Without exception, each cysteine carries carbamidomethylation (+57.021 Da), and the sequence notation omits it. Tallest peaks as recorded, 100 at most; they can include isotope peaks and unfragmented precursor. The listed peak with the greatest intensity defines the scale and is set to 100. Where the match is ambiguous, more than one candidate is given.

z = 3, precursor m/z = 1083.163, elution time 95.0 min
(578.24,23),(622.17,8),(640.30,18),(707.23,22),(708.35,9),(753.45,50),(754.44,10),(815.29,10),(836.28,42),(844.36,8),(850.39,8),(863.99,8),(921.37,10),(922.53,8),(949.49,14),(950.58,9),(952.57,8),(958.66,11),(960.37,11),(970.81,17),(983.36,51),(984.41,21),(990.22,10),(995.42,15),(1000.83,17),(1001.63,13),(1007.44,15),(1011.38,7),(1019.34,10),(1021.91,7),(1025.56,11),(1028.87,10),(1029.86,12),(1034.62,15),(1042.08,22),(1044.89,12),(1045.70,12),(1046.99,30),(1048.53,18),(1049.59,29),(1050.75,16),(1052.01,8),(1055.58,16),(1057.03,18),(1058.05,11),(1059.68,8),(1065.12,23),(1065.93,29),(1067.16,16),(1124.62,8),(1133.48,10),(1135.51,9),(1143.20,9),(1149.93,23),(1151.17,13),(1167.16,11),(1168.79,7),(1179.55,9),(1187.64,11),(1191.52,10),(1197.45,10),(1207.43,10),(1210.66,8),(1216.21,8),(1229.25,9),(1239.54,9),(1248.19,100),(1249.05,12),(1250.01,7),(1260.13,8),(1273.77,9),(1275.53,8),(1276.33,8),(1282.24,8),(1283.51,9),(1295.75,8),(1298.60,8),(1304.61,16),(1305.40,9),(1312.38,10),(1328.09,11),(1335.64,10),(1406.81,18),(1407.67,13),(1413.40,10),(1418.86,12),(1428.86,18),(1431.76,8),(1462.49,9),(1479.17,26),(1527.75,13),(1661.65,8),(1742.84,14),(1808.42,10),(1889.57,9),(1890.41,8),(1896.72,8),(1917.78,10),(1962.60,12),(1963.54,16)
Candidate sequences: {"ALGAVEVLPVGEGDVDEGDLDDVFEEWCGR": "very strong"}
PTMs: only the fixed ones | Elemental formula: C140H211N35O52S | Bond coverage: 17 of 29
Annotation:
1248.19: y22^2+
983.36: y7
753.45: b8
836.28: y6
1149.93: y20^2+
578.24: y4
707.23: y5
984.41: y7 M+1
1057.03: y18^2+
1428.86: b27^2+
640.30: b7
1406.81: b15
970.81: y16^2+
1304.61: y23^2+
949.49: b10
1407.67: b15 M+1
1418.86: y25^2+
754.44: b8 M+1
1133.48: b23^2+
1028.87: y17^2+
1197.45: y9
1312.38: y10
1335.64: b26^2+
921.37: y15^2+
1135.51: b12
950.58: b10 M+1
708.35: y5 M+1
863.99: y14^2+
850.39: b9
622.17: b7-H2O

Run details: The peptides result from digestion with trypsin. Fragmented using CID. MS2 resolution: low (0.5 m/z tolerance).